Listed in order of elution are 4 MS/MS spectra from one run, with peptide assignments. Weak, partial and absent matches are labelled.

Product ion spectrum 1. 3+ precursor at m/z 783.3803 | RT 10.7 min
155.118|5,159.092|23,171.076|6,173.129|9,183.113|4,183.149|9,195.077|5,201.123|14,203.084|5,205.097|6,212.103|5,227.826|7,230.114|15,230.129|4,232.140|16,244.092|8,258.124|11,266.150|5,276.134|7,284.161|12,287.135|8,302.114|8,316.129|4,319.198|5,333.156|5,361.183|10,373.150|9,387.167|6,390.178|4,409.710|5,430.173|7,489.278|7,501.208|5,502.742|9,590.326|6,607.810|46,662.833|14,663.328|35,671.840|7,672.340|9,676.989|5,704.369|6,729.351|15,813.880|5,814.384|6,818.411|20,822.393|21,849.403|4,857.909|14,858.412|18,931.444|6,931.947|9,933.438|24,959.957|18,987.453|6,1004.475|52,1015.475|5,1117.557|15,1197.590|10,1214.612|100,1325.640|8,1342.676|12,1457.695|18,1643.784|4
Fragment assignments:
159.09,W immonium
173.13,a_2
183.11,b_2-H2O
201.12,b_2
205.10,GF internal
212.10,TQ-H2O internal
230.11,TQ internal
230.13,AW-CO internal
232.14,y_2
244.09,DQ internal
258.12,AW internal
276.13,GFA internal
284.16,b_3-H2O
287.14,TQG internal
302.11,WD internal
333.16,QGF internal
361.18,y_3
373.15,AWD internal
409.71,y_7^2
430.17,WDQ internal
489.28,y_4
501.21,AWDQ internal
502.74,y_9^2
590.33,y_5
607.81,y_11^2
662.83,y_12-H2O^2
663.33,y_12-NH3^2
671.84,y_12^2
672.34,y_12^2 M+1
704.37,y_6
729.35,y_13^2
813.88,y_14-NH3^2
814.38,y_14-NH3^2 M+1
818.41,y_7
822.39,y_14^2
849.40,y_15-NH3^2
857.91,y_15^2
858.41,y_15^2 M+1
931.44,y_16^2
931.95,y_16^2 M+1
933.44,y_8
959.96,y_17^2
987.45,y_9-NH3
1004.48,y_9
1015.48,y_18-NH3^2
1117.56,y_10
1197.59,y_11-NH3
1214.61,y_11
1325.64,y_12-NH3
1342.68,y_12
1457.70,y_13
1643.78,y_14
Suggested sequence: LSTQGFAWDQPIADNNTKEGR
P(correct): 75%
Could also be: none of these (confidence 25%)

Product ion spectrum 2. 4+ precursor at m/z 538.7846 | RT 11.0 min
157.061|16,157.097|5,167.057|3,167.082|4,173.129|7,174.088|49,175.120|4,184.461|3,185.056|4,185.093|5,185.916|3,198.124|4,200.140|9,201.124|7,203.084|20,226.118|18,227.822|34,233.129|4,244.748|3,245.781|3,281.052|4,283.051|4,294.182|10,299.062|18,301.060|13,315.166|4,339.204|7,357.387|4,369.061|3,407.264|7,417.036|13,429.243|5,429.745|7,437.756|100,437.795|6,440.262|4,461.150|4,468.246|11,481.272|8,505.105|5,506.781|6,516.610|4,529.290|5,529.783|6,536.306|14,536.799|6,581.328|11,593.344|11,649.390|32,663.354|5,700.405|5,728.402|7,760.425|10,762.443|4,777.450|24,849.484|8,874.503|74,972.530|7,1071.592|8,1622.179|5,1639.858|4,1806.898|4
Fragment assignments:
157.10,SP-CO internal
167.08,SP-H2O internal
173.13,SL-CO internal
185.09,SP internal
198.12,PQ-CO internal
200.14,AK internal
201.12,SL internal
226.12,PQ internal
294.18,y_2
339.20,PQL internal
407.26,y_3
429.24,y_7-NH3^2
437.76,y_7^2
468.25,PQLE internal
481.27,y_8^2
529.29,y_9-H2O^2
529.78,y_9-NH3^2
536.31,y_4
581.33,PQLEL internal
649.39,y_5
728.40,PQLELF internal
760.43,y_6-NH3
777.45,y_6
874.50,y_7
Suggested sequence: YVSADSLAAAKNSPQLELFK
P(correct): 90%
Chemical formula: C97H154N24O31; Theoretical neutral mass: 2151.1212 Da; Share of listed intensity explained: 55%; Termini: one end was not made by the enzyme

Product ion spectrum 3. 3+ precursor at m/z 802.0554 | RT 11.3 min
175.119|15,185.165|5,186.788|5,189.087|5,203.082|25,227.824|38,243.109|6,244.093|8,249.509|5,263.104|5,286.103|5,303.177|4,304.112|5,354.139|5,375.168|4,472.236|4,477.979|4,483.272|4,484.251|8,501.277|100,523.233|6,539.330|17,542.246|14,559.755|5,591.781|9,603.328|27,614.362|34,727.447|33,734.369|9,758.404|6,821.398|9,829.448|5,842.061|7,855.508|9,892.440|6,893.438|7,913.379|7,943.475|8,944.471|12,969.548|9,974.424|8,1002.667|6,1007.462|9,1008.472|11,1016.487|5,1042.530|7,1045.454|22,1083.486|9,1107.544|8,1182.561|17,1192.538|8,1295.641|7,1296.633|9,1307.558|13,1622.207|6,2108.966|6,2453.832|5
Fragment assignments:
175.12,y_1
539.33,y_5-CH4SO
542.25,b_10^2
591.78,b_11^2
603.33,y_5
734.37,y_6
821.40,y_7
892.44,y_8
893.44,y_8 M+1
1007.46,y_9
1008.47,y_9 M+1
1042.53,y_10-CH4SO
1083.49,b_10
1182.56,b_11
1295.64,b_12
1296.63,b_12 M+1
Suggested sequence: GITNFHSPNDVIVDASMPAM[Oxidation]IR via the M+3 peak
P(correct): 85%
Could also be: none of these (confidence 15%)
Chemical formula: C103H165N29O33S2; Theoretical neutral mass: 2400.1566 Da; Share of listed intensity explained: 28%

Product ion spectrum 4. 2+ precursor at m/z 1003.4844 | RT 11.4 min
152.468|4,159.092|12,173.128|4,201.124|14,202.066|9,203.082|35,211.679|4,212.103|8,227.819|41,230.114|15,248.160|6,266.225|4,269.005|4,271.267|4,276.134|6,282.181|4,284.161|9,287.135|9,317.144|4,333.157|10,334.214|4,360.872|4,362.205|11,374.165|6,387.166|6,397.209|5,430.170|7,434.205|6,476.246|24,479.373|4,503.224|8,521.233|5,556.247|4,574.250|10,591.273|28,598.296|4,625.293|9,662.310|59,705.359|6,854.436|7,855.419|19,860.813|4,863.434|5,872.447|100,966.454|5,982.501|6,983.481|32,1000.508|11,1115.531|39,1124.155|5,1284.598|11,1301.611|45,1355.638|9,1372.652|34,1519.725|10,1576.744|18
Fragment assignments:
159.09,W immonium
173.13,a_2
201.12,b_2
212.10,TQ-H2O internal
230.11,TQ internal
248.16,y_2
276.13,GFA internal
282.18,PIA internal
284.16,b_3-H2O
287.14,TQG internal
317.14,STQ internal
333.16,QGF internal
362.21,y_3
374.17,STQG internal
397.21,PIAD internal
430.17,WDQ internal
434.21,TQGF internal
476.25,y_4
574.25,y_5-NH3
591.27,y_5
625.29,PIADNN internal
662.31,y_6
705.36,b_7
854.44,y_8-H2O
855.42,y_8-NH3
872.45,y_8
982.50,y_9-H2O
983.48,y_9-NH3
1000.51,y_9
1115.53,y_10
1284.60,y_11-NH3
1301.61,y_11
1372.65,y_12
1519.73,y_13
1576.74,y_14
Suggested sequence: LSTQGFAWDQPIADNNTK
P(correct): 75%
Could also be: none of these (confidence 25%)

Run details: Proteins were cut into peptides with trypsin. MS instrument: Orbitrap Exploris 240.